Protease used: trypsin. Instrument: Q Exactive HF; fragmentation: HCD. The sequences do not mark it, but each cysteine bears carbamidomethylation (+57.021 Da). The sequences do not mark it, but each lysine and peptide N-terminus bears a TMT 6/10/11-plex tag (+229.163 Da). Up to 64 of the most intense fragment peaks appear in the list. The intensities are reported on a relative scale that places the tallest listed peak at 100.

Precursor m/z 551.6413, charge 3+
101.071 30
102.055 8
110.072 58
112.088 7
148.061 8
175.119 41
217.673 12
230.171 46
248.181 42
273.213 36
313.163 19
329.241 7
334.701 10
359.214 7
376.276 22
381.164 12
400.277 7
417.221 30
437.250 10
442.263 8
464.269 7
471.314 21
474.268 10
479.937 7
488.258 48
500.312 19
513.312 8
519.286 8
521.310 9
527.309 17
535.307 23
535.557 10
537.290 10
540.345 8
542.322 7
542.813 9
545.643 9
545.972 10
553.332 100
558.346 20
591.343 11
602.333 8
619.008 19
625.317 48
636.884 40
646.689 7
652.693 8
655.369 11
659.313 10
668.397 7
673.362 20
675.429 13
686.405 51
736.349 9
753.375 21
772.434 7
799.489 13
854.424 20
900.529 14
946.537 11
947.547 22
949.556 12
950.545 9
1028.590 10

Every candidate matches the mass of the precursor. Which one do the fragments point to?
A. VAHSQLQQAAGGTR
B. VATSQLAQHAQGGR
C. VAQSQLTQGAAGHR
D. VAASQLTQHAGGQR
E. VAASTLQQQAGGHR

D = VAASQLTQHAGGQR. Matched b and y ions: 3 for A, 10 for B, 3 for C, 15 for D and 10 for E.

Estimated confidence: almost certain
Fragment assignments:
* 101.071 = immonium Q
* 110.072 = immonium H
* 112.088 = immonium R-NH3
* 175.119 = y1
* 230.171 = intact tag
* 313.163 = y6(2+)
* 329.241 = b1
* 400.277 = b2
* 417.221 = y4
* 471.314 = b3
* 488.258 = y5
* 558.346 = b4
* 625.317 = y6
* 668.397 = b5-H2O
* 686.405 = b5
* 736.349 = y7-NH3
* 753.375 = y7
* 799.489 = b6
* 854.424 = y8
* 900.529 = b7
* 1028.590 = b8